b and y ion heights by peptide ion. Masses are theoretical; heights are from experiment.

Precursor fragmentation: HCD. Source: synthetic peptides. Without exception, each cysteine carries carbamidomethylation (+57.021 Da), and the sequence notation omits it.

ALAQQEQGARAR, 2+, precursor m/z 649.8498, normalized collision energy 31
175.119	78	y1
185.128	67	b2
246.156	36	y2
329.691	32	y6²⁺
384.224	21	b4
522.271	41	y9²⁺
557.789	100	y10²⁺
614.331	25	y11²⁺
658.374	64	y6
915.476	25	y8
1124.581	62	b11

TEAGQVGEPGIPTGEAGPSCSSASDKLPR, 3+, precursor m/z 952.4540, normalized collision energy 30
175.119	4	y1
231.098	23	b2
272.172	17	y2
302.135	13	b3
359.156	5	b4
385.256	6	y3
487.215	14	b5
513.351	18	y4
560.774	1	y10²⁺
586.283	10	b6
643.305	4	b7
652.817	7	y12²⁺
681.328	10	y13²⁺
715.410	3	y6
716.846	6	y14²⁺
772.347	9	b8
781.367	4	y15²⁺
786.447	3	y7
809.878	3	y16²⁺
860.402	3	y17²⁺
873.479	4	y8
908.928	100	y18²⁺
926.421	3	b10
960.511	6	y9
965.470	6	y19²⁺
1039.505	5	b11
1042.507	82	y21²⁺
1120.542	2	y10
1135.540	19	y23²⁺
1185.074	10	y24²⁺
1277.614	3	y26²⁺
1304.626	13	y12
1313.132	2	y27²⁺
1361.648	17	y13
1432.685	10	y14
1618.749	4	y16
1816.849	12	y18

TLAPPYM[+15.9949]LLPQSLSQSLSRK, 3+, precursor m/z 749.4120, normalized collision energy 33
147.113	21	y1
215.139	100	b2
286.176	19	b3
390.246	8	y3
403.230	24	y7²⁺
503.330	6	y4
590.362	32	y5
615.844	27	y11²⁺
718.421	28	y6
805.453	77	y7
903.464	13	b8
918.537	11	y8
932.503	38	y16²⁺
981.030	99	y17²⁺
1005.569	26	y9
1016.548	16	y18²⁺
1016.549	16	b9
1230.680	88	y11
1343.764	6	y12

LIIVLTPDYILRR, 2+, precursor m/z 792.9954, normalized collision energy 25
175.119	29	y1
227.175	28	b2
340.259	22	b3
439.328	34	b4
466.769	6	y7²⁺
552.412	17	b5
573.835	8	y9²⁺
623.369	14	y10²⁺
653.460	35	b6
679.911	24	y11²⁺
720.452	100	y5
865.539	21	b8
932.531	24	y7
1033.579	17	y8
1146.663	15	y9
1245.731	5	y10
1358.815	6	y11
1410.872	15	b12

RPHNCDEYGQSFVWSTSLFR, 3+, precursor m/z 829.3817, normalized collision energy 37
175.119	28	y1
254.161	64	b2
390.664	14	b6²⁺
391.220	12	b3
455.185	32	b7²⁺
505.263	12	b4
522.303	12	y4
536.717	11	b8²⁺
565.228	12	b9²⁺
623.351	19	y5
629.257	15	b10²⁺
710.383	56	y6
780.321	40	b6
896.462	100	y7
909.363	46	b7
995.531	38	y8
1072.427	21	b8
1142.599	17	y9
1229.631	25	y10